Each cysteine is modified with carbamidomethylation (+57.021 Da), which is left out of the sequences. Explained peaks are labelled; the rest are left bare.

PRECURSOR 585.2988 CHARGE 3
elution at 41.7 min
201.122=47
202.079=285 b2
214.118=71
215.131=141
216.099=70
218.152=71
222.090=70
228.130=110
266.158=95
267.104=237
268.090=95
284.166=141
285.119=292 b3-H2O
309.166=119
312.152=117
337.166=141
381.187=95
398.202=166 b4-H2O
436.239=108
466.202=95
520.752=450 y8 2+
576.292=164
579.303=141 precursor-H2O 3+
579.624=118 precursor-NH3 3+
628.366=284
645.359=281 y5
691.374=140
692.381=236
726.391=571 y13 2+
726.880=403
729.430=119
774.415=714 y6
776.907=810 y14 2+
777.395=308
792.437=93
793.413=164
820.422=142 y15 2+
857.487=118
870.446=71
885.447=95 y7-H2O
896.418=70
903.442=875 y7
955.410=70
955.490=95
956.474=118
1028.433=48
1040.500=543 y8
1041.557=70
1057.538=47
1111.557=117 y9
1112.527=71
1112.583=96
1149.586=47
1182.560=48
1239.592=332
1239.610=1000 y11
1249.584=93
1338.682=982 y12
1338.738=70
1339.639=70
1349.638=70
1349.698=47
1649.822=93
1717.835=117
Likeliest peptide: NSTLVGAAHEELQQTR
Reliability: 99%
PTMs: none
Share of listed intensity explained: 58%
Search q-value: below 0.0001
Observed mass: 1752.875 Da

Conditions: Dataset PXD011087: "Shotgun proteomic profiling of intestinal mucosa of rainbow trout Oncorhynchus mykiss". The specimen is from Oncorhynchus mykiss. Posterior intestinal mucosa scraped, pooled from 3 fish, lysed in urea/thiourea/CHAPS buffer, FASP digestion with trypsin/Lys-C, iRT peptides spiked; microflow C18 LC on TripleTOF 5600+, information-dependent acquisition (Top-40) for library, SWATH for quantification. Conditions of this sample: material: posterior intestinal mucosa; treatment: mock exposure (sterile tryptic soya broth); time: 3 days post exposure; extract: FASP tryptic digest. Protease for the digest: trypsin. The instrument used was TripleTOF 5600.